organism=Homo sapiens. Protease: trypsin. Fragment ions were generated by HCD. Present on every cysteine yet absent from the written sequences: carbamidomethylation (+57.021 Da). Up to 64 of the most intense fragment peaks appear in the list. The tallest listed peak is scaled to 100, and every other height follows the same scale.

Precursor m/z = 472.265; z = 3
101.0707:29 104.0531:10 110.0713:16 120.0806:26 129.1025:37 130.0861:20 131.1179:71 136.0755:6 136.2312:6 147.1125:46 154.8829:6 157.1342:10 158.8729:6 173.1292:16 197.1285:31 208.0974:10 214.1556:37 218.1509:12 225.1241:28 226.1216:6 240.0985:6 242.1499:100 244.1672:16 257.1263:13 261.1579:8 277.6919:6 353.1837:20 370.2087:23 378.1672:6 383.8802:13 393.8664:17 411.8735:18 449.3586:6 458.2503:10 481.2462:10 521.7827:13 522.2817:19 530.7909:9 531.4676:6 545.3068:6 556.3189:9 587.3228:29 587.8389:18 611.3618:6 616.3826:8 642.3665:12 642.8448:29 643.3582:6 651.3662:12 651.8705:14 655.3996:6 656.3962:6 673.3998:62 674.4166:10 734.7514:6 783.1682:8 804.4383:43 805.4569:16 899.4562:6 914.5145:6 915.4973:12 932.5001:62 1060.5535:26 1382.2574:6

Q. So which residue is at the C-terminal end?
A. K, that is, lysine.

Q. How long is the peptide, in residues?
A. 12 residues long.

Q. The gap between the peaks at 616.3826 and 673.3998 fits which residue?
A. With a residue mass of 57.0215, glycine (G) matches the gap of 57.0172.

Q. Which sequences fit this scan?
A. IQLQQMGERLAK
Chance of being right: 0.99

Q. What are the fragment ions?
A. b2 = 242.15, y6 = 673.40, y8 = 932.50, y1 = 147.11, y7 = 804.44, y1-H2O = 129.10, a2 = 214.16, imm(Q) = 101.07, y10++ = 587.32, y11-NH3++ = 642.84, b2-NH3 = 225.12, y9 = 1060.55, internal QLQ = 370.21, y1-NH3 = 130.09, y4++ = 244.17, y11++ iso1 = 651.87, y9-H2O++ = 521.78, internal QQ = 257.13, y2 = 218.15, y11++ = 651.37, imm(M) = 104.05, y9++ = 530.79, y5 = 616.38, y6-H2O = 655.40, b5 = 611.36

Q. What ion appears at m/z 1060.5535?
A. For m/z 1060.5535, the assignment is y9: the last 9 residues (QQMGERLAK), charge 1+.

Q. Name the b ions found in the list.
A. b2 and b5.

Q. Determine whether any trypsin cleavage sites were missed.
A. n = 1; after R9.

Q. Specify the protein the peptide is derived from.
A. Nesprin-1 (SYNE1, Q8NF91), residues 7834 to 7845.